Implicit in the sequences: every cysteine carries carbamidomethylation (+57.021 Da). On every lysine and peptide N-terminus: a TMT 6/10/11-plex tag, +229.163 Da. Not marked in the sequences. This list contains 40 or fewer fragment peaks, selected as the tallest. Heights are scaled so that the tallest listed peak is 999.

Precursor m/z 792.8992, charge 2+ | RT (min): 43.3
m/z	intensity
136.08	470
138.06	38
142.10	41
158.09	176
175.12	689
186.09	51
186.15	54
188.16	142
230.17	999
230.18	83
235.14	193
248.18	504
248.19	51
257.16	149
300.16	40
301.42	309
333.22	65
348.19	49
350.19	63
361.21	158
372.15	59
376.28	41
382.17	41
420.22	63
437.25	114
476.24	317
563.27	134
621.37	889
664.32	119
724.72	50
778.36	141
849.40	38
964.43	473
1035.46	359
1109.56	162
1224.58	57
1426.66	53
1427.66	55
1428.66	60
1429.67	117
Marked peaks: 175.12 is y1 +R, 437.25 is y3 +YV, 621.37 is y5 +AL, 1109.56 is y10, 1224.58 is y11 +D, 361.21 is b1 +M, 476.24 is b2 +D, 563.27 is b3 +S, 664.32 is b4 +T, 778.36 is b5 +N, 849.40 is b6 +A, 964.43 is b7 +D, 1035.46 is b8 +A, 158.09 is y1-NH3, 257.16 is y2-NH3, 420.22 is y3-NH3, 333.22 is a1, 186.09 is internal NA, 300.16 is internal DAL, 348.19 is internal ALY, 372.15 is internal NADA, 136.08 is Y immonium, 230.17 is cleaved tag
Assignment: MDSTNADALYVR (prob. 0.99)
Mods: only the fixed ones
Formula: C64[13C]4H110N17[15N]O23S
Precursor mass error: +1.4 ppm
Bonds covered: 10 of 11
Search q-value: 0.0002
Measured neutral mass: 1583.784 Da
Residues the ladder does not order: Y10-V11

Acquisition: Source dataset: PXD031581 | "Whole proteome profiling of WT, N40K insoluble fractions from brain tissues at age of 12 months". organism=Mus musculus. Sample conditions: run type: fraction series; material: hippocampus; time: 12 months of age; extract: RIPA-insoluble fraction (8 M urea, 2% SDS); tmt mix: wild type and N40K transgenic; fraction: 35. Protein cleavage by trypsin. MS2 spectra: HCD, acquired on Q Exactive HF.